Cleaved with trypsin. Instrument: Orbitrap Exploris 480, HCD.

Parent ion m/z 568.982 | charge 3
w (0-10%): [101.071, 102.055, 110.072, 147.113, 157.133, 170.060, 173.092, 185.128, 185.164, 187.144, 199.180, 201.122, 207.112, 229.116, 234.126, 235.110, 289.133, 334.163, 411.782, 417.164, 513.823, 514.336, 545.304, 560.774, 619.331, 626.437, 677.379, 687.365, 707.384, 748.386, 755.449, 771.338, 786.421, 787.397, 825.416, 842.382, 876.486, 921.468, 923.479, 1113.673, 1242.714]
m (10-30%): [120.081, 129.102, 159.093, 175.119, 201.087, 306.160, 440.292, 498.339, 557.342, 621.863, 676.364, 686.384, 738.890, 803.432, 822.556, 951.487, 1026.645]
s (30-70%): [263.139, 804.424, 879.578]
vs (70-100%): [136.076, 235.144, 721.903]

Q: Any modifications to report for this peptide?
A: No, there is none to report.

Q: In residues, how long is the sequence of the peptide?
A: 15 residues.

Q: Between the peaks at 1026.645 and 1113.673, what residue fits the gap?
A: Between the peaks lies a gap of 87.028, matching serine (S), for which the residue mass is 87.032.

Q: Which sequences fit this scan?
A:
* VYAEESFGPVKPIIR	99%

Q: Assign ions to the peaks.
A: 175.119 (y1); 498.339 (y4); 626.437 (y5); 822.556 (y7); 411.782 (y7(2+)); 879.578 (y8); 440.292 (y8(2+)); 1026.645 (y9); 513.823 (y9(2+)); 1113.673 (y10); 557.342 (y10(2+)); 1242.714 (y11); 621.863 (y11(2+)); 686.384 (y12(2+)); 721.903 (y13(2+)); 803.432 (y14(2+)); 263.139 (b2); 677.379 (y12-H2O(2+)); 235.144 (a2); 173.092 (int(AE-CO)); 201.087 (int(AE)); 417.164 (int(AEES)); 102.055 (imm E); 120.081 (imm F); 136.076 (imm Y)

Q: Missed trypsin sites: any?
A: None present.

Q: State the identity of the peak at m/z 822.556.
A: Ion y7 is the peak at m/z 822.556: the last 7 residues (PVKPIIR), charge 1+.